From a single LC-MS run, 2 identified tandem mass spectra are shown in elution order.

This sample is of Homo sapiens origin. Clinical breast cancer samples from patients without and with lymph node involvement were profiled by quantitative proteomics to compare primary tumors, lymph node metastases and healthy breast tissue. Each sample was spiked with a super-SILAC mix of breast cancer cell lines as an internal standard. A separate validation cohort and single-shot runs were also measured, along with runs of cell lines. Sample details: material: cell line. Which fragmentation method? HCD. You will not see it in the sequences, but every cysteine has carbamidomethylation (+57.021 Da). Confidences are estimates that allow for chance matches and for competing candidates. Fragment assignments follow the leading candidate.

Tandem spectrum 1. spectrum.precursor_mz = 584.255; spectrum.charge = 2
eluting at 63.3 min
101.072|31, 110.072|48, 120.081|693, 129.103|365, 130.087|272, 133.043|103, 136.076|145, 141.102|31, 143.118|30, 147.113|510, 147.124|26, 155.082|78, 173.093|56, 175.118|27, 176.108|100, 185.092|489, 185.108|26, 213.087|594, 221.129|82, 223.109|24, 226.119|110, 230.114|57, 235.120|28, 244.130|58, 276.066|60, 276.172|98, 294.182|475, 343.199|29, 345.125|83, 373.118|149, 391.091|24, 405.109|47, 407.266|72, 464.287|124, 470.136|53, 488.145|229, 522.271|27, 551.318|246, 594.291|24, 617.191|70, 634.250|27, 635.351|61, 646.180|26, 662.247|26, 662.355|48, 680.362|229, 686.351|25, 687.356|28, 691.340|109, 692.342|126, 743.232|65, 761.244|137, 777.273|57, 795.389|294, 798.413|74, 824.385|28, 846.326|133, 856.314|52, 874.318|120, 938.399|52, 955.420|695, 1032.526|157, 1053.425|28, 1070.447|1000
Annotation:
- 147.113: y1+ +K
- 294.182: y2+ +F
- 407.266: y3+ +L
- 464.287: y4+ +G
- 551.318: y5+ +S
- 680.362: y6+ +E
- 795.389: y7+ +D
- 955.420: y8+ +C
- 1070.447: y9+ +D
- 213.087: b2+ +PD
- 373.118: b3+ +C
- 488.145: b4+ +D
- 617.191: b5+ +E
- 761.244: b7+ +SG
- 874.318: b8+ +L
- 129.103: y1-H2O+
- 130.087: y1-NH3+
- 276.172: y2-H2O+
- 662.355: y6-H2O+
- 938.399: y8-NH3+
- 1053.425: y9-NH3+
- 470.136: b4-H2O+
- 743.232: b7-H2O+
- 856.314: b8-H2O+
- 185.092: a2+
- 345.125: a3+
- 846.326: a8+
- 276.066: internal-DC
- 391.091: internal-DCD
- 405.109: internal-CDE
- 120.081: immonium F
- 133.043: immonium C(cam)
Proposed sequence: PDCDESGLFK, 99%
Chemical formula: C49H74N12O19S
From protein: Epithelial cell adhesion molecule (EPCAM, P16422)
Position in protein: 97-106
Order taken from the database: none

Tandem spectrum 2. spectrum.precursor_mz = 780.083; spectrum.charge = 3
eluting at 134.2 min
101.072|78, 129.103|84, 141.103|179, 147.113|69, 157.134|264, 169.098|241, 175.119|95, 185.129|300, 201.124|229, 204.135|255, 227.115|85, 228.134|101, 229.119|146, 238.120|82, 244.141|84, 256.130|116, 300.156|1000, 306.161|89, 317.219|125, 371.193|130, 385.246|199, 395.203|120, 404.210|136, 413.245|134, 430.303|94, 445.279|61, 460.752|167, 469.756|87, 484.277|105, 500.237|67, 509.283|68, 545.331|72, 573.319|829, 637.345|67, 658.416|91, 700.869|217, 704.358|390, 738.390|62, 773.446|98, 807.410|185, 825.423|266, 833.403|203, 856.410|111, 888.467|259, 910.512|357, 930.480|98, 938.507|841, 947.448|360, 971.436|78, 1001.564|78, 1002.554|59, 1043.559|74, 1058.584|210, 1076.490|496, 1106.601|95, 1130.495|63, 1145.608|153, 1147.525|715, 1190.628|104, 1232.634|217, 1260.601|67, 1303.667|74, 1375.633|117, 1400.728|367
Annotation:
- 147.113: y1+ +K
- 204.135: y2+ +G
- 317.219: y3+ +L
- 430.303: y4+ +L
- 545.331: y5+ +D
- 658.416: y6+ +L
- 773.446: y7+ +D
- 888.467: y8+ +D
- 1001.564: y9+ +L
- 1058.584: y10+ +G
- 1145.608: y11+ +S
- 1232.634: y12+ +S
- 1303.667: y13+ +A
- 1400.728: y14+ +P
- 700.869: y14++
- 244.141: b2+ +SR
- 509.283: b5+ +PPA
- 637.345: b6+ +Q
- 738.390: b7+ +T
- 825.423: b8+ +S
- 938.507: b9+ +L
- 469.756: b9++
- 1106.601: b11+ +PA
- 129.103: y1-H2O+
- 227.115: b2-NH3+
- 807.410: b8-H2O+
- 404.210: b8-H2O++
- 460.752: b9-H2O++
- 910.512: a9+
- 238.120: internal-PAS-H2O
- 256.130: internal-PAS
- 101.072: immonium Q
Proposed sequence: SRPPAQTSLPASSGLDDLDLLGK, 99%
Chemical formula: C100H168N28O36
From protein: ADP-ribosylation factor-binding protein GGA1 (GGA1, Q9UJY5)
Position in protein: 406-428
Order taken from the database: S1-R2, P3-A5